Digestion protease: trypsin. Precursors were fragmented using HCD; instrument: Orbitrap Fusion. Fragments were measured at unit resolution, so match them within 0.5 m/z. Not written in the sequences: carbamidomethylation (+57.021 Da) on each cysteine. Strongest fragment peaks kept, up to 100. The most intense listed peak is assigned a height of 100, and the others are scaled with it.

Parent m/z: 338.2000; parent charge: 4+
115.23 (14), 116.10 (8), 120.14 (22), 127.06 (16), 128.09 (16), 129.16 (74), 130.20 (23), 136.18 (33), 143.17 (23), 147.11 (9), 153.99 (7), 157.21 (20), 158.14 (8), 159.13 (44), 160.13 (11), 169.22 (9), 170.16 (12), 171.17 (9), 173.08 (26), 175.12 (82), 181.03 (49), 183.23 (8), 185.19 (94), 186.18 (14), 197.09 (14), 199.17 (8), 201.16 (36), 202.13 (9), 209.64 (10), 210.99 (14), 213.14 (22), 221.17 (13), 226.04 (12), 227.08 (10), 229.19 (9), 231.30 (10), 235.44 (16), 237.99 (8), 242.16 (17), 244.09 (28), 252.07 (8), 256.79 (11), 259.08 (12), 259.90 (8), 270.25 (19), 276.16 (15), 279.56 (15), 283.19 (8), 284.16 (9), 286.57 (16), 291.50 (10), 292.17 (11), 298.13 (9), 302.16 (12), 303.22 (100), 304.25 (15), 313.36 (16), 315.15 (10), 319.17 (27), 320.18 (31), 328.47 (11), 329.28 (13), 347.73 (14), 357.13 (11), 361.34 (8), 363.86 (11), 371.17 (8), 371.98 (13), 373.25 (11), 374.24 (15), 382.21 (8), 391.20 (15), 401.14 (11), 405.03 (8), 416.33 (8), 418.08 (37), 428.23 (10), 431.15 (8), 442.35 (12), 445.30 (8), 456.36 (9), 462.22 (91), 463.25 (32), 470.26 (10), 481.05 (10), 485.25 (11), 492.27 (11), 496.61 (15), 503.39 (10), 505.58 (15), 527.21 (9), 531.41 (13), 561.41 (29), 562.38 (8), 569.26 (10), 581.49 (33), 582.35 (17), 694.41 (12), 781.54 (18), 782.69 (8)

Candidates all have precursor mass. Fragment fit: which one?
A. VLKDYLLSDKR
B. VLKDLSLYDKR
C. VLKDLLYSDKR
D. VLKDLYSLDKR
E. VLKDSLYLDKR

Selected: B, VLKDLSLYDKR. b and y ion matches: 11 for A, 16 for B, 12 for C, 12 for D and 14 for E.

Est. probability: 99%
Peak identities:
ion	m/z
y2	303.22
a2	185.19
y1	175.12
y3	418.08
immonium Y	136.18
y4	581.49
b2	213.14
y6	781.54
y4 iso1	582.35
y6²⁺	391.20
y5²⁺	347.73
y5	694.41
b5 or y9²⁺	569.26
b4	456.36
y6-H2O²⁺	382.21
y6 iso1	782.69